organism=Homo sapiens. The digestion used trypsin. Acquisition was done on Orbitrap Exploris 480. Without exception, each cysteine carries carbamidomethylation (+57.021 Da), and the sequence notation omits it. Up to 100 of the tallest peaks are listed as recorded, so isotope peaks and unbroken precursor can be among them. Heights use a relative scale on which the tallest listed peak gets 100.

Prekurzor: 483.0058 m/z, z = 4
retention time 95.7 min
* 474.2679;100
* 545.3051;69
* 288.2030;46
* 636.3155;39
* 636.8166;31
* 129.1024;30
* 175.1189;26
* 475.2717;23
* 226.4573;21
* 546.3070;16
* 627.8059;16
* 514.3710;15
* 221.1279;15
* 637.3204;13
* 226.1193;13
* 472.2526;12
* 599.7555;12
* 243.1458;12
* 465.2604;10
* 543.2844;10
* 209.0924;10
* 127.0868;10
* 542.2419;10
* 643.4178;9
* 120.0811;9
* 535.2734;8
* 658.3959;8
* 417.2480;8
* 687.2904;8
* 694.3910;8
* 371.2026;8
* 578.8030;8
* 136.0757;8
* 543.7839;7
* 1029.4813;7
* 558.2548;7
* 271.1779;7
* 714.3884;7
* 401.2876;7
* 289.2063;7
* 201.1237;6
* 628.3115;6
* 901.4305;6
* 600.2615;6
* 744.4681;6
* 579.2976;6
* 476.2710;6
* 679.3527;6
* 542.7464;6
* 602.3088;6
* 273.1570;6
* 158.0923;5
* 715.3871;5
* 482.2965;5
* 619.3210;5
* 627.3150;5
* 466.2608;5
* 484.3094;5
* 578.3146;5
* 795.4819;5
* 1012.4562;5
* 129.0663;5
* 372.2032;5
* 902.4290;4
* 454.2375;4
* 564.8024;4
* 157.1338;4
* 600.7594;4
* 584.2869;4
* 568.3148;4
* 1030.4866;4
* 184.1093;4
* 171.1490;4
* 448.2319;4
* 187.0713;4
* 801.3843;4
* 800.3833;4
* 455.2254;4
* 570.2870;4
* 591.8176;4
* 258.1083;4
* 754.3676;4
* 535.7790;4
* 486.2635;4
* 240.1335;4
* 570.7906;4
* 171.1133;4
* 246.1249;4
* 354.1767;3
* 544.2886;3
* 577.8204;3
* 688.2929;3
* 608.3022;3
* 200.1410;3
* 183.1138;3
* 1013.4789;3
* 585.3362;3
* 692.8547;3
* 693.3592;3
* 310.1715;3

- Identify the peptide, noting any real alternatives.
  NKQTLEKENADLAGELR
How sure: almost certain, 98%

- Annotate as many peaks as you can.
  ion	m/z
y1	175.1189
y2	288.2030
y3	417.2480
y4	474.2679
y5	545.3051
y5++	273.1570
y6	658.3959
b2	243.1458
b3	371.2026
b4	472.2526
b5	585.3362
b6	714.3884
b8++	486.2635
b9++	543.2844
b10++	578.8030
b11++	636.3155
b12++	692.8547
y1-NH3	158.0923
y2-NH3	271.1779
y10-H2O++	535.2734
b2-NH3	226.1193
b3-NH3	354.1767
b4-H2O	454.2375
b4-NH3	455.2254
b5-NH3	568.3148
b10-NH3++	570.2870
b11-H2O++	627.3150
b11-NH3++	627.8059
internal-AG	129.0663
internal-AD	187.0713
internal-AGE	258.1083
y2 M+1	289.2063
y4 M+1	475.2717
y4 M+2	476.2710
y10-H2O++ M+1	535.7790
b9++ M+1	543.7839
b9++ M+2	544.2886
y5 M+1	546.3070
b10-NH3++ M+1	570.7906
b11-NH3++ M+1	628.3115
b11++ M+1	636.8166
b11++ M+2	637.3204
b12++ M+1	693.3592
b6 M+1	715.3871